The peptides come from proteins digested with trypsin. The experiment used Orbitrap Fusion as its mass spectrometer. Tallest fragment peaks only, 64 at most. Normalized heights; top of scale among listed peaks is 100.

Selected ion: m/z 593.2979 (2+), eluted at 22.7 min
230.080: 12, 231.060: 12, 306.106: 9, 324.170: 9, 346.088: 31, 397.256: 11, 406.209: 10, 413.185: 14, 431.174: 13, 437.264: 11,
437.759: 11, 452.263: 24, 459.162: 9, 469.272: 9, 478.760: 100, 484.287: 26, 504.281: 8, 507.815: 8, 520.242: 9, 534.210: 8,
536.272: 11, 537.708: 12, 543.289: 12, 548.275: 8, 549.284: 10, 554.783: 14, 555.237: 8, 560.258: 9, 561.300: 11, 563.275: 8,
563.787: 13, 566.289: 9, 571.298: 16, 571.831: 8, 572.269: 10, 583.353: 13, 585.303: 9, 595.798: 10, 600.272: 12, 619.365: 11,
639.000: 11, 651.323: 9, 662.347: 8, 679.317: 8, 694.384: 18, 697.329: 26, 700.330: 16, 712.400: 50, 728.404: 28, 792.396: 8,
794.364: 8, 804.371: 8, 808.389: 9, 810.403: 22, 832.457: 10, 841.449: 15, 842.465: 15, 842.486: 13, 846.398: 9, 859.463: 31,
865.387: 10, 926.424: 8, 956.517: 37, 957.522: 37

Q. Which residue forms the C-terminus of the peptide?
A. K = lysine.

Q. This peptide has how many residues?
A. 10 residues long.

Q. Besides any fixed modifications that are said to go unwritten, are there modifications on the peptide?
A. Negative.

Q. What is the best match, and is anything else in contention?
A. NDPFEVSHIK
Confidence: confident

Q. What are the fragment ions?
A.
ion	m/z
y(8)++	478.760
y(6)	712.400
y(8) isotope	957.522
y(8)	956.517
y(7)	859.463
y(4)	484.287
int(PFEVSH)	697.329
y(6)-H2O	694.384
y(7)-H2O	841.449
y(5)	583.353
b(2)	230.080
y(3)	397.256
y(9)++	536.272
b(9)++	520.242

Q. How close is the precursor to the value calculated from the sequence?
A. Calc. m/z 593.2986, error -1.1 ppm.

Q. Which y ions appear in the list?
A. y3, y4, y5, y6, y7, y8 and y9.

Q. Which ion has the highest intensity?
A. The identity of the m/z 478.760 peak is y(8)++: the last 8 residues (PFEVSHIK), charge 2+.